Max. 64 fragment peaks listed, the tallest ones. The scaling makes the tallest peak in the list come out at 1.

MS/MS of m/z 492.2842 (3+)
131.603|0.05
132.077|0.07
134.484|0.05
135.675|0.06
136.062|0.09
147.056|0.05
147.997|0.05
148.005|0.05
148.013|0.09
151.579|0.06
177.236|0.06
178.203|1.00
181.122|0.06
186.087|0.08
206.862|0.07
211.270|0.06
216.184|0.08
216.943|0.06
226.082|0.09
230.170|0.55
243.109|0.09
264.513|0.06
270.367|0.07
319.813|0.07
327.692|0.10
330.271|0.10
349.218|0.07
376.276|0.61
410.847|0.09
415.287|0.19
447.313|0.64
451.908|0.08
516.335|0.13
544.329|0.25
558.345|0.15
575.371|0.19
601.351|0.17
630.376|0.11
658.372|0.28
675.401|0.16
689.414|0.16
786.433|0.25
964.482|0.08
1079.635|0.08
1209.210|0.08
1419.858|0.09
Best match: K[+229.1629]GEGGQNQAK[+229.1629]
Conf.: 98%
Modifications: a TMT 6/10/11-plex tag on K1 and a TMT 6/10/11-plex tag on K10; Share of listed intensity explained: 56%; Bonds covered: 8 of 9; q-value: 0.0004; Taxon: Mus musculus; Order not shown by the fragments: K1-G2
Peaks accounted for: 376.276 y1, 447.313 y2, 575.371 y3, 689.414 y4, 415.287 b2, 544.329 b3, 601.351 b4, 658.372 b5, 786.433 b6, 558.345 y3-NH3, 330.271 a1, 516.335 a3, 630.376 a5, 186.087 int GQ, 243.109 int QN, 230.170 cleaved tag

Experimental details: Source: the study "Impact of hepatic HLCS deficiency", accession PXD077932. The biological material was derived from Mus musculus. The sample: run type: fraction series; material: liver; genotype: Hlcs floxed; time: 24 h fasted; tmt mix: eGFP-injected control and iCre-injected Hlcs liver knockout; fraction: 19. Proteins were proteolysed with trypsin. Instrument: Orbitrap Fusion Lumos, HCD.